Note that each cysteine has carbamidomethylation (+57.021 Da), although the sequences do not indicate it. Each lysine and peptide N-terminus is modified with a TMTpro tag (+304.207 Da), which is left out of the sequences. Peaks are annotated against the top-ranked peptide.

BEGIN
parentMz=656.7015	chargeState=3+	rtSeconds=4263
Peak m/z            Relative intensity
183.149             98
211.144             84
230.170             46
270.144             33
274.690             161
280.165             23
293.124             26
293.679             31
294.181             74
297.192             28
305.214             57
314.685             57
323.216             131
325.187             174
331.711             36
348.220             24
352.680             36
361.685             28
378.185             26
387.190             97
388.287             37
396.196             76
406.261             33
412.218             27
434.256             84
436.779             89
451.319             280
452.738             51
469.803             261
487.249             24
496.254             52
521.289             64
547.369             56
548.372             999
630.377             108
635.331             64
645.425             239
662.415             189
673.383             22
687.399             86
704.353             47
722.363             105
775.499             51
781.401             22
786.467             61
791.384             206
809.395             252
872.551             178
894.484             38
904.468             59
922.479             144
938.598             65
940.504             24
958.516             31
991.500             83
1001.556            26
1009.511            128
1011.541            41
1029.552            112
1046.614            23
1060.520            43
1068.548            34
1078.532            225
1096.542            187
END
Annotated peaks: y1 +K 451.319, y2 +P 548.372, y2^2 274.690, y3 +N 662.415, y3^2 331.711, y4 +L 775.499, y5 +P 872.551, y5^2 436.779, y7 +SS 1046.614, b1 +T 406.261, b2 +D 521.289, b3 +N 635.331, b4 +S 722.363, b5 +S 809.395, b6 +L 922.479, b7 +S 1009.511, b8 +S 1096.542, b4-H2O 704.353, b5-H2O 791.384, b6-H2O 904.468, b7-H2O 991.500, b8-H2O 1078.532, a5 781.401, a6 894.484, a8 1068.548, int PL-CO 183.149, int PL 211.144, int PLN 325.187, int SPLN 412.218, tag ion 305.214
Proposed peptide: TDNSSLSSPLNPK, probability 0.99
PTMs: only the fixed ones; Molecular formula: C72[13C]14H144N18[15N]4O29; Calculated monoisotopic mass: 1967.0821 Da; Bonds covered: 12 of 12; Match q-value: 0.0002; From protein: Tyrosine-protein kinase BAZ1B (BAZ1B, Q9UIG0); Location: 323-335; Species: Homo sapiens; Residues whose order the peaks leave open: none

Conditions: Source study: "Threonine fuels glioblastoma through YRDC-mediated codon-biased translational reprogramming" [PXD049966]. The sample was taken from Homo sapiens. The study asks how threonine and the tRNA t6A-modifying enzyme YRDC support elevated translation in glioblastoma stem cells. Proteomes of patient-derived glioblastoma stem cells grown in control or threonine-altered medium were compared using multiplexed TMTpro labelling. Cell pellets lysed in NP-40 buffer with protease and phosphatase inhibitors; 50 µg protein trypsin-digested, TMTpro labelled, fractionated, and analysed on an Orbitrap Fusion Lumos with MS2 acquisition. Proteins were digested with trypsin. The spectra come from Orbitrap Fusion Lumos, and fragmentation was by HCD.